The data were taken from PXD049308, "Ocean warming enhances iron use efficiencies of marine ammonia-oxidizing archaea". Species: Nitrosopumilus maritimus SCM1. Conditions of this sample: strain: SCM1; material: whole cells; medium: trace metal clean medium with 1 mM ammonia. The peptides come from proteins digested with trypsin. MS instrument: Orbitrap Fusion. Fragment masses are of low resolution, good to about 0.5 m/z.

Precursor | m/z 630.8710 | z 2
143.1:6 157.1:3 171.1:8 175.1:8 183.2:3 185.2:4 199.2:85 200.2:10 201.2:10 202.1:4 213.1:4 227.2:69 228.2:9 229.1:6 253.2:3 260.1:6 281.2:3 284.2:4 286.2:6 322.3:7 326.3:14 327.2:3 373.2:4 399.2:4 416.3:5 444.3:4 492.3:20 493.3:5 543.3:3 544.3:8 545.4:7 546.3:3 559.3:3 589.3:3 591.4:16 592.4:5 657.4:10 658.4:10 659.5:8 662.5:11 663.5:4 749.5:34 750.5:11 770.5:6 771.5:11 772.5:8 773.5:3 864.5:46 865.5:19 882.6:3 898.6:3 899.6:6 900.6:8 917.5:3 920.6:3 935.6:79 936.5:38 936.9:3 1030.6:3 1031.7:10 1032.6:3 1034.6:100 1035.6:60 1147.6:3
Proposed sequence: LIVADSAVGLFR - 99%
Precursor error: +2.9 ppm | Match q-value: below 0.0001 | Taxon: Nitrosopumilus maritimus | Residues the ladder does not order: G9-L10
Matched peaks: y1-H2O 157.1, y1 175.1, a2 199.2, b2 227.2, y2 322.3, b3 326.3, y4 492.3, y4 isotope 493.3, y5 591.4, y5 isotope 592.4, y6 662.5, y6 isotope 663.5, y7 749.5, y7 isotope 750.5, y8 864.5, y8 isotope 865.5, y9-H2O 917.5, y9 935.6, y9 isotope 936.5, y10 1034.6, y10 isotope 1035.6, y11 1147.6